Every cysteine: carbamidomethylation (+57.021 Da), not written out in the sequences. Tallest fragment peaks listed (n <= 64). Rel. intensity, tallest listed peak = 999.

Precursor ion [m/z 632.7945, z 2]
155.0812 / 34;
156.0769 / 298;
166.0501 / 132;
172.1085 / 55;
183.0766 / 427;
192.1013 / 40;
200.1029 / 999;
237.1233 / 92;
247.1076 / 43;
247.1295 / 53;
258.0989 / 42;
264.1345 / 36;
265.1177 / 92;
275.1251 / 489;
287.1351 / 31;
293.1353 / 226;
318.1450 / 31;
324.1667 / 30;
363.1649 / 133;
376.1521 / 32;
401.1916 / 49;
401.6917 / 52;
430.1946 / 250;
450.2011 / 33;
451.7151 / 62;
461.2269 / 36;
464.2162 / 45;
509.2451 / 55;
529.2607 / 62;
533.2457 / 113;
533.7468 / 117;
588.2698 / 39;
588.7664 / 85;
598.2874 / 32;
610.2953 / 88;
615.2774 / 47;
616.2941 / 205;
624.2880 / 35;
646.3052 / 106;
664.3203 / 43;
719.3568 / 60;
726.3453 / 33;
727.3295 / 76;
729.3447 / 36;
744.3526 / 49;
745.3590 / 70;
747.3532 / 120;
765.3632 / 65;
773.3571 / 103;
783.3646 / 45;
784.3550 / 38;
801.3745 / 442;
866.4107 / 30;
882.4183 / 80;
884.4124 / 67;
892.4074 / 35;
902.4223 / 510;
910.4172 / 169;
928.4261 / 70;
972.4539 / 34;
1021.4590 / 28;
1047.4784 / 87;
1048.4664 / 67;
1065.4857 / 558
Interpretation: AQYTGQSVHHH
Chance of being right: 99%
Monoisotopic mass: 1263.5745 Da
Bond coverage: 9 of 10
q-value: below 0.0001
Species: Bdellovibrio bacteriovorus
Precursor neutral mass: 1263.574 Da
Annotation:
y1: 156.0769
a2: 172.1085
b2-NH3: 183.0766
b2: 200.1029
internal YT-CO: 237.1233
internal YT-H2O: 247.1076
internal YT: 265.1177
y2-H2O: 275.1251
internal TGQ: 287.1351
y2: 293.1353
internal SVH: 324.1667
b3: 363.1649
y7^2: 401.1916
y3: 430.1946
internal QYTG: 450.2011
y8^2: 451.7151
internal SVHH: 461.2269
b4: 464.2162
y4: 529.2607
y9^2: 533.2457
y9^2 isotope: 533.7468
y10-H2O^2: 588.2698
y10-NH3^2: 588.7664
y5-H2O: 598.2874
y5: 616.2941
y6-H2O: 726.3453
y6-NH3: 727.3295
y6: 744.3526
y7-H2O: 783.3646
y7-NH3: 784.3550
y7: 801.3745
y8-H2O: 884.4124
y8: 902.4223
b9: 972.4539
y9-H2O: 1047.4784
y9-NH3: 1048.4664
y9: 1065.4857

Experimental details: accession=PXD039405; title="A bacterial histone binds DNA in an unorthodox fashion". The sample: organism: Bdellovibrio bacteriovorus; material: cells; extract: whole cell extract; method: Q Exactive, HCD, 120 min gradient. The proteins underwent trypsin digestion. The fragments were produced by HCD.